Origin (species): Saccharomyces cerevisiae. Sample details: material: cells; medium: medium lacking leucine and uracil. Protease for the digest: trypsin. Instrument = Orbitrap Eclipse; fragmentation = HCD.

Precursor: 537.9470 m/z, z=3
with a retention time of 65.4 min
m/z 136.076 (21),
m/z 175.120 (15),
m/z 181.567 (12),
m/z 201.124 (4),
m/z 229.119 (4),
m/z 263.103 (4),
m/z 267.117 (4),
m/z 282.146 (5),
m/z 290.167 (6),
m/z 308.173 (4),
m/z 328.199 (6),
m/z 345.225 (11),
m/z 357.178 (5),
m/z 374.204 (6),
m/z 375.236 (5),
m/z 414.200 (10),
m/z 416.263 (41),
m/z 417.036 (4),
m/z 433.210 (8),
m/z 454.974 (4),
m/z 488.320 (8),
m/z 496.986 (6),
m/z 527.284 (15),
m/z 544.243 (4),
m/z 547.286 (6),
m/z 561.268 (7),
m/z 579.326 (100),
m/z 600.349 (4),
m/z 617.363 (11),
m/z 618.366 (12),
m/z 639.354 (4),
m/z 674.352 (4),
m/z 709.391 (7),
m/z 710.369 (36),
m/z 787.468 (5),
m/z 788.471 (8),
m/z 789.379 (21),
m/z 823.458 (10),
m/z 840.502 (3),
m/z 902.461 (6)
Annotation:
immonium Y 136.076
y1 175.120
a2 201.124
b2 229.119
internal-FD 263.103
y4++ 290.167
y2-NH3 328.199
y2 345.225
b3 357.178
internal-DQK(ac) 414.200
y3 416.263
internal-K(ac)FD 433.210
b4 527.284
internal-DQK(ac)F 561.268
y4 579.326
b5 674.352
y5 710.369
b6 789.379
y6 823.458
b7 902.461
Possible sequences: {"IDQK(ac)FDLMYAK(ac)R": 0.90}
Theoretical neutral mass: 1610.8127 Da | Precursor error: +4.0 ppm | Matched intensity: 73% | Bond coverage: 10 of 11 | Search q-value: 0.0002 | Protein: Tubulin alpha-3 chain (TUB3, P09734) | Protein positions: 392-403